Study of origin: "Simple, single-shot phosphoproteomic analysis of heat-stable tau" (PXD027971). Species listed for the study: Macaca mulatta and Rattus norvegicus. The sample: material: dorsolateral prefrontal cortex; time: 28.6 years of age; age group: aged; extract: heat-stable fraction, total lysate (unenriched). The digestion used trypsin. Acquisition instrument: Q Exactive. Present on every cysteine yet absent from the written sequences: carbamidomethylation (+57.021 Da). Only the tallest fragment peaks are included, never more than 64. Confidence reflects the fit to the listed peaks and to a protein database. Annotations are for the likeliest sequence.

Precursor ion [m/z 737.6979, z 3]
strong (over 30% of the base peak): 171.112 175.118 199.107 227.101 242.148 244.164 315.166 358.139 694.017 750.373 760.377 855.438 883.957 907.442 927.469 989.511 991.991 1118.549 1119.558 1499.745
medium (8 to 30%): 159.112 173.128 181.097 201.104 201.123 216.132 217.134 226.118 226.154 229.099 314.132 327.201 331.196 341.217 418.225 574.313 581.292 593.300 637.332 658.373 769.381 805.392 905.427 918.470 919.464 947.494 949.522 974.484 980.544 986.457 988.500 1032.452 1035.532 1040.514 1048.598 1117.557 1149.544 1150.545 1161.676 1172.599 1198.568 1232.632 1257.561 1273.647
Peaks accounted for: {"PE-CO internal": 199.107, "a2": 201.104, "y2-H2O": 226.154, "PE internal": 227.101, "b2": 229.099, "y2": 244.164, "PES internal": 314.132, "y3": 331.196, "b3": 358.139, "y4": 418.225, "y6": 574.313, "PESGPL internal": 581.292, "PETHK internal": 593.300, "y12++": 637.332, "y20+++": 694.017, "y14++": 750.373, "y8": 760.377, "y16++": 855.438, "y17++": 883.957, "y9": 907.442, "y18-H2O++": 918.470, "y18++": 927.469, "y19++": 991.991, "y10": 1035.532, "y20++": 1040.514, "y11": 1172.599, "y12": 1273.647, "y14": 1499.745}
Best candidate: MPESGPLPETHKFGEGVSSPK
Chance of being right: 99%
Modifications: none; Molecular formula: C97H151N25O32S; Calculated mass: 2210.0678 Da; Mass error: +1.9 ppm; Explained intensity: 56%; Cleavages seen: 15 of 20; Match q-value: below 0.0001; Order not fixed by the main ion series: P6-L7, P8-E9, G14-E15, G16-V17, P20-K21